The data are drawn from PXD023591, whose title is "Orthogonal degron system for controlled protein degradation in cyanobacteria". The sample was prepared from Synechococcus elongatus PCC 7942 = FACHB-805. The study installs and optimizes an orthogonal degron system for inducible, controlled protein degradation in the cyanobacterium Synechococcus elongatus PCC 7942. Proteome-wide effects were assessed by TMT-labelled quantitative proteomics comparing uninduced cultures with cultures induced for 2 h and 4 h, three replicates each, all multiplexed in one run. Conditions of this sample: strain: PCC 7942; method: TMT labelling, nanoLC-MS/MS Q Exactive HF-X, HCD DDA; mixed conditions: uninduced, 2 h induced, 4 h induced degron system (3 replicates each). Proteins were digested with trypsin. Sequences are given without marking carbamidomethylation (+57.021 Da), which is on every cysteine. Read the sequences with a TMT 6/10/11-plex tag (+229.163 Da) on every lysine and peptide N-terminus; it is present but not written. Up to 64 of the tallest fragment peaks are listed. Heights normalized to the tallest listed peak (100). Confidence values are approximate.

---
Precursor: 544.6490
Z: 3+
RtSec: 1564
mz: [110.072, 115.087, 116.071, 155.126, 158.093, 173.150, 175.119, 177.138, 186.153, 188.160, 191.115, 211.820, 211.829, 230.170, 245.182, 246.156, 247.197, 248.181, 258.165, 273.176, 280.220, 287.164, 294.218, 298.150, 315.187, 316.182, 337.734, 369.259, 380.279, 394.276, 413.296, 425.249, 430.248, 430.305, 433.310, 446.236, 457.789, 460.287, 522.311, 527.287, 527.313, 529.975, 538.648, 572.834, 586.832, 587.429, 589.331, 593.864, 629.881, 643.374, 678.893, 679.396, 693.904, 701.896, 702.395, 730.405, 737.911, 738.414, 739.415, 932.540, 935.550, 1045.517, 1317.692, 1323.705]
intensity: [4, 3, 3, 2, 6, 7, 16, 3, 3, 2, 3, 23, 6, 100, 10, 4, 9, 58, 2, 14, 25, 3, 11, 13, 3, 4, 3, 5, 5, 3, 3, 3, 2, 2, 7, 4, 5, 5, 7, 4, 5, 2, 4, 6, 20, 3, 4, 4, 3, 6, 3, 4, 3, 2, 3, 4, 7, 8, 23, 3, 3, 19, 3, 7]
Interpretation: KPTEEEIATR
Posterior probability: 0.99
Error: -2.7 ppm; Matched intensity: 39%; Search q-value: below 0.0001; Residues whose order the peaks leave open: P2-E4
Peak assignments: {"y1": 175.12, "y4": 460.29, "y5": 589.33, "y9": 1045.52, "b1": 587.43, "b1 2+": 294.22, "b4 2+": 457.79, "b5 2+": 522.31, "b6 2+": 586.83, "b7 2+": 643.37, "b8 2+": 678.89, "y1-NH3": 158.09, "p-H2O 3+": 538.65, "tag ion": 230.17, "b8 2+ iso1": 679.40}